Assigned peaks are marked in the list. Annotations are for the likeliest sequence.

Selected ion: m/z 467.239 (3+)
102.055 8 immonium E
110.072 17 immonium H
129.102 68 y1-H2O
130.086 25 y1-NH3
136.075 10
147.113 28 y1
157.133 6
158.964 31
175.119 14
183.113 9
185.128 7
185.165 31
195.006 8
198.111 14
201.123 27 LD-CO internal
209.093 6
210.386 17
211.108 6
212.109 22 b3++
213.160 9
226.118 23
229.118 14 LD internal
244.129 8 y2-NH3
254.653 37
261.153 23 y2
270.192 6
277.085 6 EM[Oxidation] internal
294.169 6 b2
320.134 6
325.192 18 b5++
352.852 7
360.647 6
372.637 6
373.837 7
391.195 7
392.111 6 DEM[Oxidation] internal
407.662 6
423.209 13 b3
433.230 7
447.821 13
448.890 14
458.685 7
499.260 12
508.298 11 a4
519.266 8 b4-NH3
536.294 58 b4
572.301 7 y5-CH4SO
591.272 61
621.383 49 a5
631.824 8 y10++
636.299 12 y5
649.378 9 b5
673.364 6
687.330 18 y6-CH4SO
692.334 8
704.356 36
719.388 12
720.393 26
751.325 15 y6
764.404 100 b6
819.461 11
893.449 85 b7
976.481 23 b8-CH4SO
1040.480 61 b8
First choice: HREILDEM[Oxidation]VNK, 99%
Mods: oxidation on M8; Chemical formula: C58H98N18O20S; Intensity explained: 60%; Cleavages seen: 10 of 10; Protein's organism: Nitrososphaera viennensis; Residues the ladder does not order: none

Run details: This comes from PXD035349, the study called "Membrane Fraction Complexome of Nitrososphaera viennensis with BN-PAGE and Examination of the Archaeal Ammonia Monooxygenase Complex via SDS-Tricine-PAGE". Organism: Nitrososphaera viennensis EN76. Experimental condition: strain: EN76; material: membrane fraction; medium: freshwater medium with ammonium chloride and pyruvate; setting: continuous bioreactor culture; extract: n-dodecyl-beta-D-maltoside solubilised membrane proteins, gel bands. Digest: trypsin. Acquisition instrument: Q Exactive HF. Where isotope peaks gave a fragment's charge, it was converted to its singly charged m/z.